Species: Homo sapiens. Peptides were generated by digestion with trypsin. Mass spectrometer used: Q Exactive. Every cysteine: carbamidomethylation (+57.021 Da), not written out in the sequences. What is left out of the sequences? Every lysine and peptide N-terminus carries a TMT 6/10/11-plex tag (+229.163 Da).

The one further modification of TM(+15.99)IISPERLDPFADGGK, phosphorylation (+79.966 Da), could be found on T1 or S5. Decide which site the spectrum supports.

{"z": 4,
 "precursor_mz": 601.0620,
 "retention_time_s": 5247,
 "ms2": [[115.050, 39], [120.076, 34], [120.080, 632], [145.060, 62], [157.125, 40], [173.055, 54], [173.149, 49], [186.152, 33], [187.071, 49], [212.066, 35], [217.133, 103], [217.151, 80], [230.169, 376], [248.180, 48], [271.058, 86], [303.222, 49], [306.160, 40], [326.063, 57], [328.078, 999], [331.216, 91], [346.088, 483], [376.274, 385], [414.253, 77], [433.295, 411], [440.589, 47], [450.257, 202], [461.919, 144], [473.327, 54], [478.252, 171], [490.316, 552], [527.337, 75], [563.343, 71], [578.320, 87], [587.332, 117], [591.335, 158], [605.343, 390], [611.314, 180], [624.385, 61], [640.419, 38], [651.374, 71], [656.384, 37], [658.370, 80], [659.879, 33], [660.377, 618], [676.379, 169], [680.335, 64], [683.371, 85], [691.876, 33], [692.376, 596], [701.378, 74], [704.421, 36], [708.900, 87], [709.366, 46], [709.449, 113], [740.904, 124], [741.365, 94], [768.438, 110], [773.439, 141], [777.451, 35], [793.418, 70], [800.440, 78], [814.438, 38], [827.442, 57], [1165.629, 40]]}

Compatible with b1 at 331.216, b2 at 478.252 and b3 at 591.335: S5. Not compatible: T1. The modification resides on S5; written in full, TM(+15.99)IIS(+79.97)PERLDPFADGGK.

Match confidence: 99%
Marked peaks: 376.27 -> y1 | 433.30 -> y2 | 217.15 -> y2(2+) | 490.32 -> y3 | 605.34 -> y4 | 676.38 -> y5 | 331.22 -> b1 | 478.25 -> b2 | 591.34 -> b3 | 704.42 -> b4 | 741.37 -> b10(2+) | 587.33 -> y4-H2O | 658.37 -> y5-H2O | 414.25 -> b2-CH4SO | 527.34 -> b3-CH4SO | 640.42 -> b4-CH4SO | 773.44 -> b5-H3PO4 | 578.32 -> b8-H3PO4(2+) | 692.38 -> b10-H3PO4(2+) | 740.90 -> b11-H3PO4(2+) | 814.44 -> b12-H3PO4(2+) | 303.22 -> a1 | 450.26 -> a2 | 563.34 -> a3 | 115.05 -> int GG | 145.06 -> int DG-CO | 173.06 -> int DG | 187.07 -> int AD | 611.31 -> int PERLD | 120.08 -> F immonium | 230.17 -> tag ion